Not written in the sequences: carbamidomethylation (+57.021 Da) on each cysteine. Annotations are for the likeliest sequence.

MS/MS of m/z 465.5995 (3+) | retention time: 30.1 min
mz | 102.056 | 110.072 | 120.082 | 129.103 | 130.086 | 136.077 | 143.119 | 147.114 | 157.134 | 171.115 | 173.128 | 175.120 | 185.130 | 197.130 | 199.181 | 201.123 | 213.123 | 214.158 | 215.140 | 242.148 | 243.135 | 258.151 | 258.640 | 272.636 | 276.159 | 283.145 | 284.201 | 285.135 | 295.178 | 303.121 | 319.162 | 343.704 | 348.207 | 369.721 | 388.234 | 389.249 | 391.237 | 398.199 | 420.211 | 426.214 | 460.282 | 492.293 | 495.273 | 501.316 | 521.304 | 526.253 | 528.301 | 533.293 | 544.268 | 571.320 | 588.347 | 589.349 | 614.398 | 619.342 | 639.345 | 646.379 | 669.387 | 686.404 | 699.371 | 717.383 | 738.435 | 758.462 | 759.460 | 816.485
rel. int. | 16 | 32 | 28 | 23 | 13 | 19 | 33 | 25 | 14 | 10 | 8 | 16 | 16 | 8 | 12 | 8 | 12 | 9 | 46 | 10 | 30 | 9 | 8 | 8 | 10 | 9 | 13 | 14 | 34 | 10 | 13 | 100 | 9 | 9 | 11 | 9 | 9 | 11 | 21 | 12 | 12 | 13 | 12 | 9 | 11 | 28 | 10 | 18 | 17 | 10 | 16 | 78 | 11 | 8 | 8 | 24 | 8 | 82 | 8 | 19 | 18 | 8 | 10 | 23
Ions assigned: 147.11: y1; 391.24: y3; 528.30: y4; 738.44: y6; 369.72: y6 2+; 303.12: b2; 544.27: b4; 272.64: b4 2+; 129.10: y1-H2O; 130.09: y1-NH3; 398.20: b3-H2O; 526.25: b4-H2O; 639.35: b5-H2O; 110.07: imm. H; 120.08: imm. F
Best hit: [+27.9949]-HHLQIPIHFPK (prob. 0.75)
Precursor neutral mass: 1393.777 Da

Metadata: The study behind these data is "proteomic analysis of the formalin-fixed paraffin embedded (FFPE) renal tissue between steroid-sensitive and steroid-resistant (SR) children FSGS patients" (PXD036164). Sample origin: Homo sapiens. The sample: material: kidney biopsy, formalin-fixed paraffin-embedded; clinical group: focal segmental glomerulosclerosis (children). Enzyme: trypsin. Spectra were recorded on Q Exactive HF using HCD fragmentation.